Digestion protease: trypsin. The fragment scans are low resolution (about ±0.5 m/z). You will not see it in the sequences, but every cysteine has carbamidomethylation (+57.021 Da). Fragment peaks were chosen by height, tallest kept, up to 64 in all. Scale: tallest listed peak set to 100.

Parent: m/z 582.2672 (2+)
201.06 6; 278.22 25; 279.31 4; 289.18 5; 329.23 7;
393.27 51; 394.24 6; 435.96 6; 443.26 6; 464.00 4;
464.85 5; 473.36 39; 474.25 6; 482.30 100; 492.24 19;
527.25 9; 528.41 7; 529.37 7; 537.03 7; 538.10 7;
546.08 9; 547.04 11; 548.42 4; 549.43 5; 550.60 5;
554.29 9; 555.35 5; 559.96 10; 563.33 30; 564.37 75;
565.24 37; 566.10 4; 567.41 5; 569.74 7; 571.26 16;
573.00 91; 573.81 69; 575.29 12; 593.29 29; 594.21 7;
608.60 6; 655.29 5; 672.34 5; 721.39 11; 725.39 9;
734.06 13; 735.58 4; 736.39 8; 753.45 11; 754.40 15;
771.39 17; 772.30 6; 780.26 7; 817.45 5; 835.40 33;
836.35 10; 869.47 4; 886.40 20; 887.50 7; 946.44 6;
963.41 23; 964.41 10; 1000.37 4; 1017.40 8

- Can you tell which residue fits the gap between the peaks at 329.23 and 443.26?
  That is a gap of 114.03, so it matches asparagine (N) (residue mass 114.04).

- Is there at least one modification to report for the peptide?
  Nope.

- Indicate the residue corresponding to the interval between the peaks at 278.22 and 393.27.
  The step is 115.05; aspartate (D) has residue mass 115.03 and matches it.

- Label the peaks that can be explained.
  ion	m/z
y2	278.22
y3	393.27
y4	492.24
y5	593.29
y6	721.39
y7	835.40
y8	963.41
y8(2+)	482.30
y9(2+)	547.04
b2	201.06
b3	329.23
b4	443.26
b5	571.26
b6	672.34
b7	771.39
b8	886.40
b9	1017.40
y5-18	575.29
y7-18	817.45
y8-17	946.44
y8-18(2+)	473.36
b5-17	554.29
b6-17	655.29
b7-18	753.45
b7-17	754.40
b8-17	869.47
b9-17	1000.37
precursor-18(2+)	573.00
y3 M+1	394.24
y5 M+1	594.21
b7 M+1	772.30
y7 M+1	836.35
b8 M+1	887.50
y8 M+1	964.41

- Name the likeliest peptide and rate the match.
  AEQNQTVDMK, 0.90

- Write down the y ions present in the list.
  y2, y3, y4, y5, y6, y7, y8 and y9.

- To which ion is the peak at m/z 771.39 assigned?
  The peak at m/z 771.39 is the ion b7, which here means the first 7 residues (AEQNQTV), charge 1+.

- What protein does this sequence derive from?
  Serine/threonine-protein kinase 10 (CGI_10009786, K1PC81), residues 882 to 891 (not unique: other genes encoding it, 7).